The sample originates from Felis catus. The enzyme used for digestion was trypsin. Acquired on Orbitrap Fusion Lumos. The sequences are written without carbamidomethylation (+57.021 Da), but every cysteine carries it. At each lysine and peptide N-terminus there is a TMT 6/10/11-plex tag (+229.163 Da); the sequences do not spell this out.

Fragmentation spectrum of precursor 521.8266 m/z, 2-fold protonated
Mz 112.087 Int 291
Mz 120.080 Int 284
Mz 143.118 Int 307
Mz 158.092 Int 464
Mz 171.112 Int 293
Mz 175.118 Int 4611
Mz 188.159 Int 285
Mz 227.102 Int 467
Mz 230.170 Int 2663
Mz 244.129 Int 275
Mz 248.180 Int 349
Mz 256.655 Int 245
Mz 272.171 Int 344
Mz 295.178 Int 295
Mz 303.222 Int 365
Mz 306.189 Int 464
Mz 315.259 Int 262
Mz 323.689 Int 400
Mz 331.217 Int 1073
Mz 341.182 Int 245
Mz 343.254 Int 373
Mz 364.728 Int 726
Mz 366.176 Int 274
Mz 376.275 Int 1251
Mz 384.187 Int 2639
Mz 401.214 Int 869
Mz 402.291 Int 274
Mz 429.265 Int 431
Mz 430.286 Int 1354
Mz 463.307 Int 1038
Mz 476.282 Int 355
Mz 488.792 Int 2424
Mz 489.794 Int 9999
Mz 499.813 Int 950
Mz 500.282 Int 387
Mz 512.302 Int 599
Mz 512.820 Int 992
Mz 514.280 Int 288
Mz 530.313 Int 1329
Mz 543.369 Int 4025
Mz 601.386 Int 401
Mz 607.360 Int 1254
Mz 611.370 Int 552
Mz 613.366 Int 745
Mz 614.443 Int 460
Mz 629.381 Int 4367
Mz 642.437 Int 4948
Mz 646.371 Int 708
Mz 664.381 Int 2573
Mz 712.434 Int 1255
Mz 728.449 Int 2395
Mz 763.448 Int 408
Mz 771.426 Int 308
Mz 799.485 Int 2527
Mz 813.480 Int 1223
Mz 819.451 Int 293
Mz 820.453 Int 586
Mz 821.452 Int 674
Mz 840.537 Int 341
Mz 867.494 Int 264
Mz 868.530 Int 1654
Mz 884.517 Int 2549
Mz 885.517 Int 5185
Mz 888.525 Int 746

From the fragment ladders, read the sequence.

Given a precursor m/z of 521.8266 and a charge of 2+, the neutral mass equals 1041.639 Da.

In the y series, reading runs from the C-terminus and begins at water plus a proton (19.018):
y1 175.118: +156.100 = R
y3 401.214: +226.096 = possibly E + P
y4 500.282: +99.068 = V
y5 613.366: +113.084 = L/I
y6 712.434: +99.068 = V
The gap from the last y ion to the whole peptide (MH+) is 330.21, which corresponds to T with the terminal +229.16

b ladder, read from the N-terminal end, beginning with a proton (1.007):
b1 331.217: +330.210 = T with the terminal +229.16
b2 430.286: +99.069 = V
b3 543.369: +113.083 = L/I
b4 642.437: +99.068 = V
b6 868.530: +226.093 = possibly E + P
Subtracting water and the last b ion from MH+: 156.11 = R

These steps get as far as TVLV{226.093}R, leaving the gaps open. Leu and Ile weigh the same, so both are written L.

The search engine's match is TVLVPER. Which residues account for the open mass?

The gap of 226.093 is PE, calculated 226.095.
The whole peptide comes to 1041.639 Da, against 1041.639 measured.

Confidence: 0.98
Explained peaks: 112.087 Imm-R-NH3, 158.092 y1-NH3, 175.118 y1, 230.170 intact tag, 303.222 a1, 331.217 b1, 384.187 y3-NH3, 401.214 y3, 402.291 a2, 430.286 b2, 500.282 y4, 512.820 precursor-H2O^2, 543.369 b3, 613.366 y5, 614.443 a4, 642.437 b4, 712.434 y6, 840.537 a6, 868.530 b6